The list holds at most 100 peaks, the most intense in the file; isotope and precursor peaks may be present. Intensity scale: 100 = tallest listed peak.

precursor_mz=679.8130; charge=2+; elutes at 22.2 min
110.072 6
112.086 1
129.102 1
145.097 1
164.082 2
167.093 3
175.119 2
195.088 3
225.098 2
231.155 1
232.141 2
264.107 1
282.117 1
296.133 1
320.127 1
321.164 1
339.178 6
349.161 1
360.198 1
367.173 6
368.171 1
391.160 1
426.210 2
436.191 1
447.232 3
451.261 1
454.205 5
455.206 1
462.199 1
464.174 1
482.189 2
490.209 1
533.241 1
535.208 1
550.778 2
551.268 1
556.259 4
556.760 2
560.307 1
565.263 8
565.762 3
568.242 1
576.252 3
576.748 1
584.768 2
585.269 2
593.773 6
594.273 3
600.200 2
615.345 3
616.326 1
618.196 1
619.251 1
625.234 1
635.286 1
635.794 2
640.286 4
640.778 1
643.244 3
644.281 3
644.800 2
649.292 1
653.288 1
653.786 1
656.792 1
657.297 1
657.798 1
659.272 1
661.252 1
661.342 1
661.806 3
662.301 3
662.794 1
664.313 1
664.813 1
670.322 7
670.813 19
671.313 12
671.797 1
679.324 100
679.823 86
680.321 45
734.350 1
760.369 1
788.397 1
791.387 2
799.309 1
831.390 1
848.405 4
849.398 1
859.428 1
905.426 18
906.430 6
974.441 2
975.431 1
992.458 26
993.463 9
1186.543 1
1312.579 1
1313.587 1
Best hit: ATGHSGGGC[+71.0371]ISQGR (prob. 0.75) or anything else (prob. 0.25)
Neutral mass: 1357.611 Da
Assigned peaks: 175.119 y1; 232.141 y2; 360.198 y3; 447.232 y4; 791.387 y7; 848.405 y8; 905.426 y9; 992.458 y10; 565.263 y11^2; 1186.543 y12; 593.773 y12^2; 367.173 b4; 454.205 b5; 568.242 b7; 799.309 b9; 974.441 y10-H2O; 975.431 y10-NH3; 556.259 y11-H2O^2; 584.768 y12-H2O^2; 635.286 y13-H2O^2; 349.161 b4-H2O; 436.191 b5-H2O; 391.160 b9-H2O^2; 145.097 a2; 339.178 a4; 426.210 a5; 670.813 prec-H2O^2; 167.093 int GH-CO; 195.088 int GH; 225.098 int HS; 264.107 int GHS-H2O; 282.117 int GHS; 296.133 int TGH; 110.072 imm(H); 112.086 imm(R-NH3); 455.206 b5 13C; 556.760 y11-H2O^2 13C; 565.762 y11^2 13C; 585.269 y12-H2O^2 13C; 594.273 y12^2 13C; 671.313 prec-H2O^2 13C; 906.430 y9 13C; 993.463 y10 13C

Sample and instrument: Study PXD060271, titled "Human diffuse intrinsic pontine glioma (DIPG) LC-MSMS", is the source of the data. Origin (species): Homo sapiens. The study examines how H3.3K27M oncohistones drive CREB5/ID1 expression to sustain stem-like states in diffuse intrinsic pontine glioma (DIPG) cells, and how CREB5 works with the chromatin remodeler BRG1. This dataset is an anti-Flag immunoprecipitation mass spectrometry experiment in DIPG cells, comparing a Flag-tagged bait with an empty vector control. Whole cell lysates pulled down with anti-Flag affinity gel; eluates run on SDS-PAGE, Coomassie-stained, all bands excised and in-gel digested; LC-MS/MS on Q Exactive HF; proteins searched against human UniProt at 1% FDR. The protease here was trypsin. These are HCD spectra acquired on Q Exactive HF.